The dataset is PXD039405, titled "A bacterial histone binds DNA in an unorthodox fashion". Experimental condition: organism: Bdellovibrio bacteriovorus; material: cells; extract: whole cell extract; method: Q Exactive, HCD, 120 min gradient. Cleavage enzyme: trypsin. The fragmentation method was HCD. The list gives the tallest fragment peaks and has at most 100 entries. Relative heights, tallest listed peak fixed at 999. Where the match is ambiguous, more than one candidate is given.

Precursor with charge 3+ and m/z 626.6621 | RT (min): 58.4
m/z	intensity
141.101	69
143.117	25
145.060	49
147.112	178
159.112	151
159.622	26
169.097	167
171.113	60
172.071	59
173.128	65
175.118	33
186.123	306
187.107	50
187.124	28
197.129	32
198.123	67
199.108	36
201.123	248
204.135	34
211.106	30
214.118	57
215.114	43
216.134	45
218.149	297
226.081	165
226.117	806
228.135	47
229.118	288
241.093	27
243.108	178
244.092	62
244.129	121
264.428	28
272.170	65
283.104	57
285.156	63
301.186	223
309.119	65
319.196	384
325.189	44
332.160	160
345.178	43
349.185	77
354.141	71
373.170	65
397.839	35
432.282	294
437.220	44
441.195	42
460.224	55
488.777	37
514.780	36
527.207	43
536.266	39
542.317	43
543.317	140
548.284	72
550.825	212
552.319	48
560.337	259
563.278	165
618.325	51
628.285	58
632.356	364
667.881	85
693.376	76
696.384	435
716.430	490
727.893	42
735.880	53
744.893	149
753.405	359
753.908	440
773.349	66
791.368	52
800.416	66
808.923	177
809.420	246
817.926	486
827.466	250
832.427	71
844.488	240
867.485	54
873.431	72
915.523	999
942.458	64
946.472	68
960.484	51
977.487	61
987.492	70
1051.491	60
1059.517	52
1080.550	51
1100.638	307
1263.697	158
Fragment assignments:
ion	m/z
y1+	147.112
y2+	218.149
y3+	319.196
y4+	432.282
y5+	560.337
y7+	716.430
y8+	844.488
y9+	915.523
y10+	1100.638
y10++	550.825
y11+	1263.697
y11++	632.356
y12++	667.881
y13++	696.384
y14++	753.405
y15++	817.926
b2+	145.060
b3+	244.129
b4+	373.170
y2-NH3+	201.123
y3-H2O+	301.186
y5-NH3+	543.317
y8-NH3+	827.466
y10-NH3++	542.317
y14-NH3++	744.893
y15-H2O++	808.923
y15-NH3++	809.420
b3-H2O+	226.117
b6-NH3+	527.207
a3+	216.134
a4+	345.178
int SV-CO	159.112
int SV-H2O	169.097
int NG	172.071
int SV	187.107
int VE-H2O	211.106
int EN-H2O	226.081
int VQ	228.135
int VE	229.118
int NGA	243.108
int EN	244.092
int QGV	285.156
int YK[Carbamidomethyl]	349.185
int YK[Carbamidomethyl]AQ	548.284
y14++ isotope	753.908
Sequence: GSVENGAYK[Carbamidomethyl]AQGVQLTAK [90%]
PTMs: carbamidomethylation on K9 | Share of listed intensity explained: 77% | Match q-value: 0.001 | From protein: Outer membrane protein A (ompA, P0A911)